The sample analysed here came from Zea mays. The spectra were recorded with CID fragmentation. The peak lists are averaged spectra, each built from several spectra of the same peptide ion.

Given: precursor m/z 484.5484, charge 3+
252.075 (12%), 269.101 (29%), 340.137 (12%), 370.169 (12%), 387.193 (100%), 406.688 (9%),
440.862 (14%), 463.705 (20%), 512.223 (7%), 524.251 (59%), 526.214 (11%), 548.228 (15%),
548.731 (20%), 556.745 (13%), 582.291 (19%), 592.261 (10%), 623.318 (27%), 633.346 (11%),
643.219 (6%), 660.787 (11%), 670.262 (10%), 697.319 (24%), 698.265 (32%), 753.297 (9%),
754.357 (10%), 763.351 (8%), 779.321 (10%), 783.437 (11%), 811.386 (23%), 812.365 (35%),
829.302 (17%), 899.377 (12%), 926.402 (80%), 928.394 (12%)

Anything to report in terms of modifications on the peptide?
Yes: deamidation on N5.

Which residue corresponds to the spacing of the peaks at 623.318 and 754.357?
Here the gap is 131.039, a match for methionine (M) with its residue mass of 131.040.

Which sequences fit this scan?
1. MHAWN[+0.9840]GMVHPDR (confident)

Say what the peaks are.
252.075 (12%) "?", 269.101 (29%) "b2", 340.137 (12%) "b3", 370.169 (12%) "y3-NH3", 387.193 (100%) "y3", 406.688 (9%) "?",
440.862 (14%) "y11+++", 463.705 (20%) "y8++", 512.223 (7%) "?", 524.251 (59%) "y4", 526.214 (11%) "b4", 548.228 (15%) "y9-NH3++",
548.731 (20%) "?", 556.745 (13%) "y9++", 582.291 (19%) "?", 592.261 (10%) "y10++", 623.318 (27%) "y5", 633.346 (11%) "?",
643.219 (6%) "?", 660.787 (11%) "y11++", 670.262 (10%) "a6", 697.319 (24%) "?", 698.265 (32%) "b6", 753.297 (9%) "?",
754.357 (10%) "y6", 763.351 (8%) "?", 779.321 (10%) "?", 783.437 (11%) "?", 811.386 (23%) "y7", 812.365 (35%) "?",
829.302 (17%) "b7", 899.377 (12%) "?", 926.402 (80%) "y8", 928.394 (12%) "?"